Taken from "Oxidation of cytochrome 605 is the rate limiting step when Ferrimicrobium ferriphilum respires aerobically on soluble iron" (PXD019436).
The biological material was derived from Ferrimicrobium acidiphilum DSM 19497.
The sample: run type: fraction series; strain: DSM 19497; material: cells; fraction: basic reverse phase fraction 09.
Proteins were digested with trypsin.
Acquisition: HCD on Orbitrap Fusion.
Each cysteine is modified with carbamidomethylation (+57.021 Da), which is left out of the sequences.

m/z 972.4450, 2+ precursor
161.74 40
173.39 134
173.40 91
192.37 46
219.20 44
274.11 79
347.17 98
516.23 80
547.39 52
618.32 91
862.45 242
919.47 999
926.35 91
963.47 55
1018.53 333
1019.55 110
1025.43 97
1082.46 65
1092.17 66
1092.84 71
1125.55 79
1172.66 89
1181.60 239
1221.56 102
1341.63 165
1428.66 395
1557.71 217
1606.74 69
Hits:
1. DASLQ[Deamidated]SCYVGPFSAIGDR: 0.99
Calculated monoisotopic mass: 1942.8731 Da; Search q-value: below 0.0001; Observed mass: 1942.875 Da; Residues the ladder does not order: D1-S3, P11-F12, S13-I15, G16-R18
Marked peaks: 919.47 y(9) | 1428.66 y(13) | 1018.53 y(10) | 862.45 y(8) | 1181.60 y(11) | 1557.71 y(14) | 1341.63 y(12) | 347.17 y(3) | 1025.43 b(9) | 926.35 b(8) | 618.32 y(6) | 516.23 b(5) | 274.11 b(3) | 1082.46 b(10)